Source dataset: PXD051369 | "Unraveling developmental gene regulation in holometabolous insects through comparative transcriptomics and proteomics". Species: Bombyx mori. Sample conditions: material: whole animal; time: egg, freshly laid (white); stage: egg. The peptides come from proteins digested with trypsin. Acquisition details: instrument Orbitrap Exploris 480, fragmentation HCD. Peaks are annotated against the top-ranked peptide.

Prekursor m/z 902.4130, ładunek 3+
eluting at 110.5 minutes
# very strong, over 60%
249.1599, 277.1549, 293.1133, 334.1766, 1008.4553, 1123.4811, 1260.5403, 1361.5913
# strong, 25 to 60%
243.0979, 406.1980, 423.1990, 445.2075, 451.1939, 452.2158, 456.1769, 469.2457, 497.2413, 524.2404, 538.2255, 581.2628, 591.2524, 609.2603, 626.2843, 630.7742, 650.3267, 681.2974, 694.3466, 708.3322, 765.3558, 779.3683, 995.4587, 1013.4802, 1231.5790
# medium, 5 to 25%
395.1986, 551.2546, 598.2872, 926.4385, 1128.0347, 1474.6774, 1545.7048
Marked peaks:
551.25	y4
650.33	y5 +V
765.36	y6 +D
1008.46	y8 +GW
1123.48	y9 +D
1260.54	y10 +H
630.77	y10++
1361.59	y11 +T
681.30	y11++
1474.68	y12 +I
1545.70	y13 +A
1128.03	y20++
243.10	b2 +(ac)-AE
451.19	b4 +AH
538.23	b5 +S
609.26	b6 +A
708.33	b7 +V
779.37	b8 +A
926.44	b9 +F
1231.58	b12 +SFA
591.25	b6-H2O
995.46	b10-H2O
423.20	a4
Potential peptides: {"(ac)-AEAHSAVAFSFAITHDGWDVNFDR": "90%"}
PTMs: acetylation on the N-terminus
Cleavages seen: 16 of 23
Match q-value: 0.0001
Protein match: carnitine O-palmitoyltransferase (101737109, A0A8R2AIX3)
Protein positions: 2-25
Neutral mass: 2704.217 Da